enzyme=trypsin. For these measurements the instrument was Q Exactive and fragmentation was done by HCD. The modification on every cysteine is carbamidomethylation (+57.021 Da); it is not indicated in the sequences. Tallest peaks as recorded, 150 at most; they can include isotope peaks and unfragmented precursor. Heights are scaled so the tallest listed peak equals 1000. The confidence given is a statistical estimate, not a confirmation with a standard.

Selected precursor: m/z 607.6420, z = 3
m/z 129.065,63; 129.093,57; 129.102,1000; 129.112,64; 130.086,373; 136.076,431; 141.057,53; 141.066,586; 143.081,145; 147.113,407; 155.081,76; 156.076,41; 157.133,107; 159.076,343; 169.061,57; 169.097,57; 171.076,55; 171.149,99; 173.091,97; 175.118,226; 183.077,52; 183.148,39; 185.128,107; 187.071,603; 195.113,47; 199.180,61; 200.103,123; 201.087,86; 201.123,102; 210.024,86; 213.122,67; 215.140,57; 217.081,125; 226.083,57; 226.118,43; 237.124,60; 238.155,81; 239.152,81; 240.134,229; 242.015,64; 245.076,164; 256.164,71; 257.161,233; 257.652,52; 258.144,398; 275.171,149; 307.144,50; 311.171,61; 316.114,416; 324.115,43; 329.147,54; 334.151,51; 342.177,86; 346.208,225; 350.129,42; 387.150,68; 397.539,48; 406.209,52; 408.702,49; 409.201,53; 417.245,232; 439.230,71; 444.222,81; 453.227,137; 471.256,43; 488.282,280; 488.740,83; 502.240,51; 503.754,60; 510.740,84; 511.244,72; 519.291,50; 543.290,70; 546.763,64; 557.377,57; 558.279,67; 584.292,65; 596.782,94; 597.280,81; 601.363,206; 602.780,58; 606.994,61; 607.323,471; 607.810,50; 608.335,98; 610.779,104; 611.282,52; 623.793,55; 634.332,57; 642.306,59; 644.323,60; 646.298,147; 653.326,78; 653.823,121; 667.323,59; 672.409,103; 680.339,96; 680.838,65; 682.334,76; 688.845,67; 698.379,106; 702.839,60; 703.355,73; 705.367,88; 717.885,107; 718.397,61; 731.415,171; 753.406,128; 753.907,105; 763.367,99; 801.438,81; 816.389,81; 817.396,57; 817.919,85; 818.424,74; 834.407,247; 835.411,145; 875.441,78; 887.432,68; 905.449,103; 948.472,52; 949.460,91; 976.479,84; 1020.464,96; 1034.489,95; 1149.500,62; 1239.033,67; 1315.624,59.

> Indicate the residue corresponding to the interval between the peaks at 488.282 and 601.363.
gap=113.081; residue=leucine or isoleucine (L/I); residue mass=113.084

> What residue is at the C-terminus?
K (lysine).

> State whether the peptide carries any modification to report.
No, none to report.

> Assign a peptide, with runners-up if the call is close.
ADEAYRKADEALAAAQK
Posterior probability: 99%
Other contenders: none found

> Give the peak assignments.
129.102: y1-H2O+ | 187.071: b2+ | 136.076: imm. Y | 316.114: b3+ | 147.113: y1+ | 258.144: y2-NH3+ | 130.086: y1-NH3+ | 159.076: a2+ | 488.282: y5+ | 834.407: b7+ | 257.161: y2-H2O+ | 417.245: y4+ | 346.208: y3+ | 601.363: y6+ | 245.076: int DE | 275.171: y2+ | 143.081: int AA | 835.411: b7+ iso1 | 453.227: b8++ | 753.406: y14++ | 217.081: int DE-CO | 200.103: int AQ | 185.128: int AL | 157.133: int AL-CO | 717.885: y13++ | 753.907: y14++ iso1 | 610.779: b11++ | 672.409: y7+ | 905.449: b8+ | 173.091: int EA-CO | 1020.464: b9+ | 201.087: int EA | 342.177: int AAAQ | 817.919: y15++ | 510.740: b9++ | 816.389: b7-H2O+ | 801.438: y8+ | 444.222: b8-H2O++ | 875.441: y16++ | 818.424: y15++ iso1 | 511.244: b9++ iso1 | 256.164: int ALA | 887.432: b8-H2O+ | 387.150: b4+ | 129.112: imm. R | 702.839: b13++ | 1315.624: b12-H2O+ | 667.323: b12++ | 817.396: b7-H2O+ iso1 | 169.061: b2-H2O+ | 611.282: b11++ iso1 | 183.077: int EA-H2O | 408.702: b7-H2O++ | 471.256: y5-NH3+

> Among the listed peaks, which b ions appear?
b2, b3, b4, b7, b8, b9, b11, b12 and b13.